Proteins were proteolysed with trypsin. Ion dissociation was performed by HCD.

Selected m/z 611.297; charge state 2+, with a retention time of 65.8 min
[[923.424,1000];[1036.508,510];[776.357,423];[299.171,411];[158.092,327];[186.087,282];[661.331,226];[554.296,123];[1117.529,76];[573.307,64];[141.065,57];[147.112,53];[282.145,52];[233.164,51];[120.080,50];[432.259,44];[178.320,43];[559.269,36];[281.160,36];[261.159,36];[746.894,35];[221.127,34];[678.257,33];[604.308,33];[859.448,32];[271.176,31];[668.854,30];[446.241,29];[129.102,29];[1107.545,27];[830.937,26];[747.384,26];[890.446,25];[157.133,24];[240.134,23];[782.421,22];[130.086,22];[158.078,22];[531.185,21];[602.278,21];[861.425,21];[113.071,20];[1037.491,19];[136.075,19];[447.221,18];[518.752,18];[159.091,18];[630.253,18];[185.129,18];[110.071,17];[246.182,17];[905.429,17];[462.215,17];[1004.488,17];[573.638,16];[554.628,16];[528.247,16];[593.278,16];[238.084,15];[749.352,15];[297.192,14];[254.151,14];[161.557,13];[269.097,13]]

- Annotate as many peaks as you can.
  120.080 immonium F; 129.102 y1-H2O; 130.086 y1-NH3; 147.112 y1; 157.133 internal AL-CO; 158.092 a2; 159.091 immonium W; 185.129 internal AL; 186.087 b2; 233.164 internal LF-CO; 246.182 y2; 261.159 internal LF; 271.176 a3; 281.160 b3-H2O; 282.145 b3-NH3; 299.171 b3; 432.259 y3; 446.241 b4; 447.221 internal ALFD; 462.215 y8 2+; 518.752 y9 2+; 604.308 y5; 661.331 y6; 776.357 y7; 923.424 y8; 1036.508 y9; 1107.545 y10

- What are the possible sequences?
  * NALFDGGDWVK (99%)